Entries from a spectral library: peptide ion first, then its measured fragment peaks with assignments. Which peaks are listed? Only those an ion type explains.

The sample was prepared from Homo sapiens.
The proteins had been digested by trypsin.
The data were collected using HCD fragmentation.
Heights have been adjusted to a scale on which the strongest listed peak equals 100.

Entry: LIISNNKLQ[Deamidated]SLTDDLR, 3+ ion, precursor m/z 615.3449
158.093,4 = y1-NH3; 173.128,5 = int(IS-CO)
175.120,7 = y1; 199.180,71 = a2
201.124,11 = int(IS); 227.176,31 = b2
288.204,100 = y2; 619.306,11 = y5
752.888,27 = y13^2; 753.384,27 = y13^2+i
800.928,9 = y14-NH3^2; 809.423,37 = y14^2
809.928,42 = y14^2+i; 819.419,22 = y7
948.461,22 = y8; 1061.546,10 = y9
How sure: very strong, 98%

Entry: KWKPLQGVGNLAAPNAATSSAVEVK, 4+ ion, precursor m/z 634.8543
246.180,14 = y2; 283.139,60 = int(APN)
308.170,12 = y6-NH3^2; 315.181,8 = b2
357.212,9 = y3-H2O; 375.225,10 = y3
474.293,11 = y4; 549.316,8 = b16^3
554.813,15 = b10^2; 578.300,16 = y12-H2O^2
578.793,9 = y12-NH3^2; 587.311,56 = y12^2
611.351,33 = b11^2; 611.856,41 = b11^2+i
632.362,46 = y6; 646.876,43 = b12^2
682.398,87 = b13^2; 719.394,72 = y7
787.941,25 = b15^2; 820.443,100 = y8
838.479,9 = b7; 873.472,25 = y9-H2O
878.462,14 = y19^2; 891.482,65 = y9
909.508,11 = b18^2; 962.522,31 = y10
1076.548,38 = y11; 1173.604,31 = y12
How sure: very strong, 99%

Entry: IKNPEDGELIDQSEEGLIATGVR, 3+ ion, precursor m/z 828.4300
101.071,26 = imm. Q; 102.055,29 = imm. E
158.092,12 = y1-NH3; 175.119,52 = y1
242.186,24 = b2; 300.155,13 = int(GEL)
302.098,11 = int(EDG); 331.209,17 = y3
342.129,10 = int(PED); 346.124,10 = int(SEE)
356.228,24 = b3; 432.258,33 = y4
456.171,15 = int(NPED); 503.293,93 = y5
528.192,15 = int(PEDGE); 616.377,74 = y6
621.322,10 = y12-H2O^2; 697.352,17 = b6
729.466,23 = y7; 786.484,100 = y8
869.401,17 = b16-NH3^2; 883.414,22 = b8
915.525,64 = y9; 996.495,25 = b9
1044.568,30 = y10; 1131.601,46 = y11
1242.627,12 = y12-NH3
How sure: very strong, 99%